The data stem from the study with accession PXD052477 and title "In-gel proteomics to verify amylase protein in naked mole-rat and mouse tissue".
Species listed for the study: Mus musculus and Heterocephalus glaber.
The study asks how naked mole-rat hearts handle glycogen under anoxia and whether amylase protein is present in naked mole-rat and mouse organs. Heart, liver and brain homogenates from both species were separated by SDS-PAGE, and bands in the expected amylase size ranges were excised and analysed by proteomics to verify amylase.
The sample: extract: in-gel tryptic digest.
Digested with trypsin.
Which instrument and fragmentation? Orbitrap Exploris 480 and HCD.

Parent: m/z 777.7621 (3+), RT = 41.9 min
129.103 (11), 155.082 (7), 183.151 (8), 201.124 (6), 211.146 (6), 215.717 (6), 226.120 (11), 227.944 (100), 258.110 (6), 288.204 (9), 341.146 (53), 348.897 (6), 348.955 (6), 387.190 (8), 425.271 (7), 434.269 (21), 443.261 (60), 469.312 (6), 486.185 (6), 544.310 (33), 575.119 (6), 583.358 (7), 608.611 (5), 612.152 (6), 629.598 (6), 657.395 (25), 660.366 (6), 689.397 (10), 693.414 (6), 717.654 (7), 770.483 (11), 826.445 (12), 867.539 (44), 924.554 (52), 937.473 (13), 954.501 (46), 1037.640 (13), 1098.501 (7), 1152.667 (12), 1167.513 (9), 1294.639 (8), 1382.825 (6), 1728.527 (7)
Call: KLQVNAGDQPGADLGPLITPQAK (prob. 0.99)
Modifications: none; Precursor error: +2.2 ppm; Share of listed intensity explained: 69%; Backbone bonds with an ion: 12 of 22; Measured neutral mass: 2330.264 Da
Labelled peaks: y4 at 443.261 | internal DQP at 341.146 | y9 at 924.554 | b9 at 954.501 | y8 at 867.539 | y5 at 544.310 | y6 at 657.395 | y8 2+ at 434.269 | y10 at 1037.640 | b9-NH3 at 937.473 | y11 at 1152.667 | b8 at 826.445 | y1-H2O at 129.103 | internal QP at 226.120 | y7 at 770.483 | y14 2+ at 689.397 | internal PL-CO at 183.151 | b13 at 1294.639 | b5 at 583.358 | internal PG at 155.082 | b4 at 469.312 | internal PL at 211.146 | y2-NH3 at 201.124 | b7-H2O at 693.414